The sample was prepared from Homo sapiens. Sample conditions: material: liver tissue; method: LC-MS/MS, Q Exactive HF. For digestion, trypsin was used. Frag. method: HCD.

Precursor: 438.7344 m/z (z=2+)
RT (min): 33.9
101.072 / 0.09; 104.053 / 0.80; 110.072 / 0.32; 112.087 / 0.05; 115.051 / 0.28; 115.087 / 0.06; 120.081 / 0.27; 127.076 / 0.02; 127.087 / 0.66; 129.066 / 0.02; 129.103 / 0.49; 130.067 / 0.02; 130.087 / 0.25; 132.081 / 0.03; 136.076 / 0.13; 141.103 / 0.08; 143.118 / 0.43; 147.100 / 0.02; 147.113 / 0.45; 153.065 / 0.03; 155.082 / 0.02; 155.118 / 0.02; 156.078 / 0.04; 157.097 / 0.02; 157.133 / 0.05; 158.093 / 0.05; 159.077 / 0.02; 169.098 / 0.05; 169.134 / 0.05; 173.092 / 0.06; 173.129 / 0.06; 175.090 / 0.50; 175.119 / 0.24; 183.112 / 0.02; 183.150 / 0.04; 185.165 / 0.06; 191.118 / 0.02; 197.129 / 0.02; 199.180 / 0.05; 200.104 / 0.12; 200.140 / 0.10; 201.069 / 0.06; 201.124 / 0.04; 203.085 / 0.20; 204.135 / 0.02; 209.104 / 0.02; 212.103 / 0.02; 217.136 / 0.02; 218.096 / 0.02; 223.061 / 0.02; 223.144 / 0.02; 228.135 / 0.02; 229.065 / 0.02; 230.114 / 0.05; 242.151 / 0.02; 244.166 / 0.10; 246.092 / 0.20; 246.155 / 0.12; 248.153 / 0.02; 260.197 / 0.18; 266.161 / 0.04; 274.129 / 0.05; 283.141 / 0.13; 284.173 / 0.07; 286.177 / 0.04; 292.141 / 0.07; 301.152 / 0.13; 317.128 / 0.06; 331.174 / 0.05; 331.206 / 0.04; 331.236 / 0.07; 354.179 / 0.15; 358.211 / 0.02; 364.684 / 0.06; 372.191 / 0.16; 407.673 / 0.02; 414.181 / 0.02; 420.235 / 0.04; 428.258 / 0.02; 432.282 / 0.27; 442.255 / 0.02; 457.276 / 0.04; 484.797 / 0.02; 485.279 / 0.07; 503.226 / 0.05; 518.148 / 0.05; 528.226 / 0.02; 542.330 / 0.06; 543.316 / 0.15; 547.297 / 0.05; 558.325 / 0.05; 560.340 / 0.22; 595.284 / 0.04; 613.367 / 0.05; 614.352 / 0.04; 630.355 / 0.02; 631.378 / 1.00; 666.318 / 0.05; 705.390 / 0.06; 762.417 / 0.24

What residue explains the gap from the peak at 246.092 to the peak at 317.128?
They sit 71.036 apart, and that matches alanine (A) (residue mass 71.037).

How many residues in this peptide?
Residues: 8.

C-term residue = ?
Lysine (K)

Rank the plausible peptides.
[+43.0058]-AMAQTAIK
Confidence: high
Next best: none in contention

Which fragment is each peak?
- 147.113: y1
- 260.197: y2
- 331.236: y3
- 432.282: y4
- 560.340: y5
- 631.378: y6
- 762.417: y7
- 115.051: b1
- 246.092: b2
- 317.128: b3
- 129.103: y1-H2O
- 130.087: y1-NH3
- 542.330: y5-H2O
- 543.316: y5-NH3
- 613.367: y6-H2O
- 614.352: y6-NH3
- 528.226: b5-H2O
- 218.096: a2
- 283.141: int(AQT-H2O)
- 286.177: int(TAI)
- 301.152: int(AQT)
- 372.191: int(AQTA)
- 101.072: immonium Q
- 104.053: immonium M

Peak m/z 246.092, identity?
m/z 246.092 = b2; the first 2 residues (AM), charge 1+.

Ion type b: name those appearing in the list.
b1, b2 and b3.

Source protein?
CUGBP Elav-like family member 1 (CELF1, Q92879), residues 159 to 166.

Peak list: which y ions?
y1, y2, y3, y4, y5, y6 and y7.